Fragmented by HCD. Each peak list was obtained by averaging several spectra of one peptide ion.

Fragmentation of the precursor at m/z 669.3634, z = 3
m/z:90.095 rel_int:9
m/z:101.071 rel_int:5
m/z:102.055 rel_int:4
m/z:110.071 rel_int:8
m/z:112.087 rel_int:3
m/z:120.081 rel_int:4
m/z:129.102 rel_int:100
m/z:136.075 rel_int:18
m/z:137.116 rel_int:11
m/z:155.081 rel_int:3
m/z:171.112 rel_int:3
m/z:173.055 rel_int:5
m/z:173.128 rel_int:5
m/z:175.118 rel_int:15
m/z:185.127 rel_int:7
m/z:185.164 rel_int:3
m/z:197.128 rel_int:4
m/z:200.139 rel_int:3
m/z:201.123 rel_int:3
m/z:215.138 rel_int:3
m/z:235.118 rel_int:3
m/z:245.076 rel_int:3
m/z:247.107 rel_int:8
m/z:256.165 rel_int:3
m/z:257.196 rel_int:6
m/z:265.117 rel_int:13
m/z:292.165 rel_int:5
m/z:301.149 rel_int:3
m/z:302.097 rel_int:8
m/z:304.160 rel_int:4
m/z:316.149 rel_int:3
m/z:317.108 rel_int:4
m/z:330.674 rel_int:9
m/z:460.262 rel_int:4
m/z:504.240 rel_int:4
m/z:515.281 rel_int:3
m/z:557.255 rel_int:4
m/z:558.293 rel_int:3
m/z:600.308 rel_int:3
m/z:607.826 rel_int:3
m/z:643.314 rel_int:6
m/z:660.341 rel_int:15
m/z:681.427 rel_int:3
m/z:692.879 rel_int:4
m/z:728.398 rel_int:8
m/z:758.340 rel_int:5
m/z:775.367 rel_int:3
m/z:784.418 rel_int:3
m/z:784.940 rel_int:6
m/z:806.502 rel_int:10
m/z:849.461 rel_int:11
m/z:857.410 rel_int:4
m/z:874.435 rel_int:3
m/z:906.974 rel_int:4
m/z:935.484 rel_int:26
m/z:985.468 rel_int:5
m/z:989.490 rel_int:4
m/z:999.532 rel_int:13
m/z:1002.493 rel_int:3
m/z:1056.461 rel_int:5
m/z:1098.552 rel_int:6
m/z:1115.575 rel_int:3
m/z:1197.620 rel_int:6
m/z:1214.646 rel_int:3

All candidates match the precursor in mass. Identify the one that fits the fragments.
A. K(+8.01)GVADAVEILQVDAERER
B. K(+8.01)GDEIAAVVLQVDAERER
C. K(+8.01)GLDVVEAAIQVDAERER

Candidate B. Compare the matched b and y ions: 13 for A, 18 for B and 12 for C.

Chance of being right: 0.99
Assignments:
m/z 101.071: imm. Q
m/z 102.055: imm. E
m/z 112.087: imm. R-NH3
m/z 175.118: y1
m/z 256.165: internal-IAA
m/z 302.097: internal-GDE
m/z 304.160: y2
m/z 330.674: y5^2
m/z 460.262: y3
m/z 558.293: y9^2
m/z 607.826: y10^2
m/z 643.314: y5-NH3
m/z 660.341: y5
m/z 692.879: y12^2
m/z 728.398: y13^2
m/z 758.340: y6-NH3
m/z 775.367: y6
m/z 784.940: y14^2
m/z 849.461: y15^2
m/z 857.410: y7-NH3
m/z 874.435: y7
m/z 906.974: y16^2
m/z 935.484: y17^2
m/z 985.468: y8-NH3
m/z 1002.493: y8
m/z 1098.552: y9-NH3
m/z 1115.575: y9
m/z 1197.620: y10-NH3
m/z 1214.646: y10